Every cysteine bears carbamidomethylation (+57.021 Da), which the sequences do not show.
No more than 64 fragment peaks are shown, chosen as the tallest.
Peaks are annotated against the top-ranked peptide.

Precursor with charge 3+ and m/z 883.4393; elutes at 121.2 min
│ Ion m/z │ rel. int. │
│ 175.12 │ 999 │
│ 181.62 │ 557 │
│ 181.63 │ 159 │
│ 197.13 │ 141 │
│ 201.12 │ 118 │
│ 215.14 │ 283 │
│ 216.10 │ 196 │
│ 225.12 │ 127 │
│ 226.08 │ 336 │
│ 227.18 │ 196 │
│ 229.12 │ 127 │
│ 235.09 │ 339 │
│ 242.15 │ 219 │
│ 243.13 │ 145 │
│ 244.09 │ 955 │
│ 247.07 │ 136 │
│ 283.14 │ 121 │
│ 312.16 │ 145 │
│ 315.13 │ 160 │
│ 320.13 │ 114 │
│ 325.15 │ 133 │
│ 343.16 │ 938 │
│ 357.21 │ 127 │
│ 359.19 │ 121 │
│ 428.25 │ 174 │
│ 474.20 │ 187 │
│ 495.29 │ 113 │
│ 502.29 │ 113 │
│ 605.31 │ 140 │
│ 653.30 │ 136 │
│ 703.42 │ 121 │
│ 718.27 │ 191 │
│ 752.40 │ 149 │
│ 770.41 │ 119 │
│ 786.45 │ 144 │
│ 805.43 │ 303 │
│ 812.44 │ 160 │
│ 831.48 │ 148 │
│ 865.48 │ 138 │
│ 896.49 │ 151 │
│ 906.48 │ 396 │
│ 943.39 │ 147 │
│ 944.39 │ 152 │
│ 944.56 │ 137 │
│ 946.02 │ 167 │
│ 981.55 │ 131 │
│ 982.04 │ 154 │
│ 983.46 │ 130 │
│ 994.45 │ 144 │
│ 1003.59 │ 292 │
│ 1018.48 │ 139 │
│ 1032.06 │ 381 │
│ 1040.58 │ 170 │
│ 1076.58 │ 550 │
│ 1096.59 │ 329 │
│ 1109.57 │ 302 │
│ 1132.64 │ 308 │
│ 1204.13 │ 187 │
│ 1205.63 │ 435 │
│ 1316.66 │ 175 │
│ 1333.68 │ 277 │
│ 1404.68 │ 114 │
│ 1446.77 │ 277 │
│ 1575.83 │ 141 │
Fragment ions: [(605.31, "y5"), (805.43, "y7"), (906.48, "y8"), (1076.58, "y10"), (1205.63, "y11"), (1333.68, "y12"), (1446.77, "y13"), (244.09, "b2"), (343.16, "b3"), (474.20, "b4"), (718.27, "b6"), (1316.66, "y12-NH3"), (226.08, "b2-H2O"), (325.15, "b3-H2O"), (943.39, "b9-H2O"), (216.10, "a2"), (315.13, "int(QEG)"), (357.21, "int(ATAL)"), (359.19, "int(GLTS)"), (944.39, "b9-H2O M+1")]
Candidate peptides:
* [Formyl]-SQVMDEATALQLQEGLTSIEEVTK (confidence 0.35)
* S[Formyl]QVMDEATALQLQEGLTSIEEVTK (confidence 0.05)
Too few site-determining ions to place the modification firmly.

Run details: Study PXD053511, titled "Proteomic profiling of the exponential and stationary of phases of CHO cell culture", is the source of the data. Sampled organism(s): Cricetulus griseus. Sample details: strain: CHO-K1GS (non-antibody producing); material: cell pellet; medium: CD FortiCHO with 4 mM L-glutamine; treatment: cycloheximide before harvest; dose: 100 µg/ml for 5 min; time: 96 h (exponential phase). Protease: trypsin. Spectra were recorded on Orbitrap Eclipse using HCD fragmentation.